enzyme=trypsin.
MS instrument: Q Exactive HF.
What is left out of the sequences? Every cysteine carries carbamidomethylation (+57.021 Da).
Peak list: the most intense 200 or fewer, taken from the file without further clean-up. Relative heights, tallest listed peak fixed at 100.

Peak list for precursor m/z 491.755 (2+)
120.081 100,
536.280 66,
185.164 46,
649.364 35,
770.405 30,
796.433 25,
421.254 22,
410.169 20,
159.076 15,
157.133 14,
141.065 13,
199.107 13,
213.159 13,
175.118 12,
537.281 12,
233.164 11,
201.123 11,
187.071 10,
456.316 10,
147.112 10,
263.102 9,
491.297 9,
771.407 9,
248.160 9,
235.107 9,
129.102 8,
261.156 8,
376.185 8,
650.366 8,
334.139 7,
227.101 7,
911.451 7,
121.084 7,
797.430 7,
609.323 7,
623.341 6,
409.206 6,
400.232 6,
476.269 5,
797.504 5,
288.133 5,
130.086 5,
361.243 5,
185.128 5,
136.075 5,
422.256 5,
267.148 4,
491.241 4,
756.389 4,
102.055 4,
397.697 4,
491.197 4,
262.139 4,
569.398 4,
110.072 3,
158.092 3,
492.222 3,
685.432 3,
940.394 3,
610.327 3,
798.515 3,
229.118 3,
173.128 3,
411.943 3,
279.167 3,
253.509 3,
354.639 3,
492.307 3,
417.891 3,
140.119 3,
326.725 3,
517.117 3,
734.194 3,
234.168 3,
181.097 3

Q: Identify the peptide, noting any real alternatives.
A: ADFICKTK (prob. 0.99)

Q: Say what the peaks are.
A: 120.08 (immonium F) | 121.08 (immonium F isotope) | 129.10 (y1-H2O) | 130.09 (y1-NH3) | 147.11 (y1) | 159.08 (a2) | 187.07 (b2) | 233.16 (int. FI-CO) | 234.17 (int. FI-CO isotope) | 235.11 (int. DF-CO) | 248.16 (y2) | 261.16 (int. FI) | 263.10 (int. DF) | 334.14 (b3) | 376.19 (int. DFI) | 536.28 (y4) | 537.28 (y4 isotope) | 649.36 (y5) | 650.37 (y5 isotope) | 796.43 (y6) | 797.43 (y6 isotope) | 911.45 (y7)